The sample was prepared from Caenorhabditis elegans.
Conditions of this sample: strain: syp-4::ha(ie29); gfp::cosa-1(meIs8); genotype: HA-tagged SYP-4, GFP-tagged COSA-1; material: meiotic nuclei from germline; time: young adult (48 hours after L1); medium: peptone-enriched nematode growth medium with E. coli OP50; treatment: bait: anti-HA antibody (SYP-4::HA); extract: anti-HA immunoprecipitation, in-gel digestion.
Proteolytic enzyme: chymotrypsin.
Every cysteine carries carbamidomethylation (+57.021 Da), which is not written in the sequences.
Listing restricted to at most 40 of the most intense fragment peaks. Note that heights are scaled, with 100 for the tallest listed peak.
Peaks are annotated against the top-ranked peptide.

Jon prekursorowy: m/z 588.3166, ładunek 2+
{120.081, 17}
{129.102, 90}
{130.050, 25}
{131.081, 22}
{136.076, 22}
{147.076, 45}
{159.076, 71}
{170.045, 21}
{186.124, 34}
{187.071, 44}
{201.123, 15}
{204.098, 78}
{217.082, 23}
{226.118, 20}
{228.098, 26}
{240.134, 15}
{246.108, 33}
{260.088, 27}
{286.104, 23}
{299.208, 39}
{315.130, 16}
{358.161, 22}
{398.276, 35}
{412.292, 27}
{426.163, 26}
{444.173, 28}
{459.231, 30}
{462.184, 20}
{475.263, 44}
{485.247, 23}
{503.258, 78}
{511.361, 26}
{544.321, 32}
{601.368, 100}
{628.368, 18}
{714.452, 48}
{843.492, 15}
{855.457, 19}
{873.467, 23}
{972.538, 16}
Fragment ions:
| m/z | ion |
|---|---|
| 147.076 | y1 +Q |
| 204.098 | y2 +G |
| 601.368 | y6 |
| 714.452 | y7 +I |
| 843.492 | y8 +E |
| 159.076 | b2 +TG |
| 246.108 | b3 +S |
| 462.184 | b5 +SE |
| 873.467 | b9 |
| 972.538 | b10 +V |
| 130.050 | y1-NH3 |
| 187.071 | y2-NH3 |
| 228.098 | b3-H2O |
| 315.130 | b4-H2O |
| 444.173 | b5-H2O |
| 855.457 | b9-H2O |
| 131.081 | a2 |
| 186.124 | GK internal |
| 217.082 | SE internal |
| 299.208 | IGK internal |
| 398.276 | GKIV internal |
| 412.292 | IGKI internal |
Ranked matches:
* TGSSEIGKIVGQ - almost certain, 99%
Chemical formula: C49H86N14O19
Intensity explained: 59%
Bond coverage: 8 of 11
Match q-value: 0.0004
Taxon: Caenorhabditis elegans
Observed mass: 1174.619 Da
Stretches of unproven order: T1-G2, G7-I9